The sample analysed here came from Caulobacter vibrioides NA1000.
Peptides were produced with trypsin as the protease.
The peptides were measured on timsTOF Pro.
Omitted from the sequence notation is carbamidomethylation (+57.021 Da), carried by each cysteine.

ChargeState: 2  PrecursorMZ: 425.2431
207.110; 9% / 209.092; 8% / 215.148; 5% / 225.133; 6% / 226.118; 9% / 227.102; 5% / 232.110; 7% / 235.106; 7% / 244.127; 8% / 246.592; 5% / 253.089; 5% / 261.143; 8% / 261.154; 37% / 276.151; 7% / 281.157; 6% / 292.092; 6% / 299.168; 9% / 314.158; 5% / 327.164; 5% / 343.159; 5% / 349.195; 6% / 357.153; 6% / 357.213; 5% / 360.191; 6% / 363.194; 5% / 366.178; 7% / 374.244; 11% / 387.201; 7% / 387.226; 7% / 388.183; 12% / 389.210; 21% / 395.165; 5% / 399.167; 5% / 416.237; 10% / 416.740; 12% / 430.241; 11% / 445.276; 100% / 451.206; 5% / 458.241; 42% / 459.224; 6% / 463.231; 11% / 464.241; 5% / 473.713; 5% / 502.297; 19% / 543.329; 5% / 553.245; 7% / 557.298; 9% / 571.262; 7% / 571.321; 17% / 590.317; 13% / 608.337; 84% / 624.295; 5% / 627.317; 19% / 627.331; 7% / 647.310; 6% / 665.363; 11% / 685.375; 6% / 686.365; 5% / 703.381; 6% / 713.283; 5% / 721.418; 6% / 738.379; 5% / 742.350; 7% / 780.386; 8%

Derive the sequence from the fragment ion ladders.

Precursor neutral mass is 848.472 Da (m/z 425.2431, charge state 2+).

y series, reading in from the C-terminus, initial value water plus a proton (19.018):
y2 261.154: +242.136 = a gap (could be E + L/I, or K + N, in either order)
y3 374.244: +113.090 = L/I
y4 445.276: +71.032 = A
y5 608.337: +163.061 = Y
y6 721.418: +113.081 = L/I
Beyond the last y ion, up to the whole peptide (MH+): 128.06 = Q

Together the steps give QLYAL{242.136}, with each open stretch written as its mass. L is written for L/I.

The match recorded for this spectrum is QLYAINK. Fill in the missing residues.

242.136 Da is NK, whose residues add up to 242.138.
Total: 848.476 Da calculated, 848.472 Da from the precursor.

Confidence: 0.99
Annotated peaks: 445.276 y4, 608.337 y5, 458.241 b4-18, 261.154 y2, 571.321 b5-18, 388.183 b3-17, 374.244 y3, 416.237 precursor-18^2, 207.110 int(YA-28), 299.168 int(AIN), 244.127 y2-17, 387.201 b3-18, 235.106 int(YA), 685.375 b6-18, 459.224 b4-17, 703.381 b6, 721.418 y6, 357.213 y3-17